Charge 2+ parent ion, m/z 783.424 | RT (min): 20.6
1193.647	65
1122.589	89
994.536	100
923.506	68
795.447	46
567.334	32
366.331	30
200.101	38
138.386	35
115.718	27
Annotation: 994.536: y9, 1122.589: y10, 923.506: y8, 1193.647: y11, 795.447: y7, 200.101: internal AQ, 567.334: y5
Candidate sequences:
- VATTAQAQEVHAAIR [probable, 90%]
Monoisotopic mass: 1564.8322 Da; Explained intensity: 83%; Backbone bonds with an ion: 6 of 14; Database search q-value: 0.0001; From protein: Triosephosphate isomerase (ASPBRDRAFT_165916, A0A1L9UZR2); Location: 176-190; Order taken from the database: V1-T4, E9-V10, H11-R15

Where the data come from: Sample from Aspergillus brasiliensis CBS 101740. The sample: strain: CBS 101740; material: conidia; treatment: pulsed light; dose: 1.24 J/cm2. Digestion was done with trypsin. Note that the instrument was Q Exactive HF.